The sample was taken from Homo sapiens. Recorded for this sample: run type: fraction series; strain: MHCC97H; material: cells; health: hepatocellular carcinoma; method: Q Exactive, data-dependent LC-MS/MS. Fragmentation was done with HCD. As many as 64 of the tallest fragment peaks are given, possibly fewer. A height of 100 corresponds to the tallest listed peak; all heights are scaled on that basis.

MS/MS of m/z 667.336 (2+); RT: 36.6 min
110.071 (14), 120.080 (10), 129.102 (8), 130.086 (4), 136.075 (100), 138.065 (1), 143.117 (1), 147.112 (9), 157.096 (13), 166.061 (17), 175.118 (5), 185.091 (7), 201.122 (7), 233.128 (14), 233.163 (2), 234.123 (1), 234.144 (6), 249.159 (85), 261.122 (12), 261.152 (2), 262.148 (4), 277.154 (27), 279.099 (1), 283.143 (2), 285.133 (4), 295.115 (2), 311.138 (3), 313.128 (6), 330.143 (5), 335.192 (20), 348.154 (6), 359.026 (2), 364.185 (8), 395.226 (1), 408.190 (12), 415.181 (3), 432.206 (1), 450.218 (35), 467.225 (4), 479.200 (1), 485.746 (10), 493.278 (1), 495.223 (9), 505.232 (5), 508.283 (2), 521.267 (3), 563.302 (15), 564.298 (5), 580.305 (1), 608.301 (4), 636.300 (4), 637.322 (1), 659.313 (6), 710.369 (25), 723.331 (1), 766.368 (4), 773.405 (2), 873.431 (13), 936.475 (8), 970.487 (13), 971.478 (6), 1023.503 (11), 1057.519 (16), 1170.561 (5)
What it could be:
- YISPYFIN[Deamidated]TSK (confidence 0.99)
Modifications: deamidation on N8
Protein match: 60 kDa heat shock protein, mitochondrial (HSPD1, P10809)
Protein positions: 223-233
Taxon: Homo sapiens
Precursor neutral mass: 1332.657 Da
Residues whose order the peaks leave open: Y1-I2
Fragment annotation: {"136.075": "imm. Y", "249.159": "a2", "450.218": "y4", "277.154": "b2", "710.369": "y6", "335.192": "y3", "1057.519": "y9", "563.302": "y5", "233.128": "PY-CO internal", "970.487": "y8", "157.096": "SP-CO internal", "873.431": "y7", "408.190": "PYF internal", "261.122": "PY internal", "485.746": "y8++", "120.080": "imm. F", "147.112": "y1", "495.223": "SPYF internal", "129.102": "y1-H2O", "364.185": "b3", "185.091": "SP internal", "201.122": "IS internal", "348.154": "SPY internal", "234.144": "y2", "330.143": "SPY-H2O internal", "636.300": "PYFIN[Deamidated] internal", "130.086": "y1-NH3", "311.138": "YF internal", "283.143": "YF-CO internal", "432.206": "y4-H2O"}